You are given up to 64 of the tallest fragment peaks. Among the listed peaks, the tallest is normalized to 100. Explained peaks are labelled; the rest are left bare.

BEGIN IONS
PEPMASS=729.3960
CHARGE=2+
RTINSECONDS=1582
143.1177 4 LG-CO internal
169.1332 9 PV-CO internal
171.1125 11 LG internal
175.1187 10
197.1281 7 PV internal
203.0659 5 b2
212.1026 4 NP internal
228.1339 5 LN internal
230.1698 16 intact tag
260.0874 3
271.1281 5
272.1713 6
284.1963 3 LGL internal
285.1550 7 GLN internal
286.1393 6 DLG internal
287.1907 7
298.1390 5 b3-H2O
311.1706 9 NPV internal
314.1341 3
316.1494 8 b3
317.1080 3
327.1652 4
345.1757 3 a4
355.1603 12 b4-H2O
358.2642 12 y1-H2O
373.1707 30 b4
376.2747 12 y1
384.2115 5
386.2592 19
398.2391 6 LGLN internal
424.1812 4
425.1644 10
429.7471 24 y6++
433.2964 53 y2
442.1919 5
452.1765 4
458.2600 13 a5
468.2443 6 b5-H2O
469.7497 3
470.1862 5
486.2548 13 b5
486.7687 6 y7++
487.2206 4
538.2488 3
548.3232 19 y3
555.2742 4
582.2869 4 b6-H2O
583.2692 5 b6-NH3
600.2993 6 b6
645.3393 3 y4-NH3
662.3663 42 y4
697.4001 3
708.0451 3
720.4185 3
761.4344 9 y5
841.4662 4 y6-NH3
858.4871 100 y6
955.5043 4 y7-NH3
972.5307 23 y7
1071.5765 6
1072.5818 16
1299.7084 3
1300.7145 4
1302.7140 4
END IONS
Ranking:
1. SDLGLNPVNDGK(tmt) - secure
Mods: a TMT 6/10/11-plex tag on K12; Molecular formula: C59[13C]4H105N16[15N]O22; Monoisotopic mass: 1456.7725 Da; Error: +3.4 ppm; Intensity explained: 77%; Bonds covered: 10 of 11; Protein match: Ribosome-recycling factor (frr, A0A6P1ZM55); Protein positions: 84-95; Protein's organism: Oceanidesulfovibrio marinus

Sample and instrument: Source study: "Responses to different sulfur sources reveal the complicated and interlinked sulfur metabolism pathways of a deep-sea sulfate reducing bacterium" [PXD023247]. The origin of the sample is Oceanidesulfovibrio marinus. The digest was prepared with trypsin. Spectra from Q Exactive Plus, fragmentation method HCD.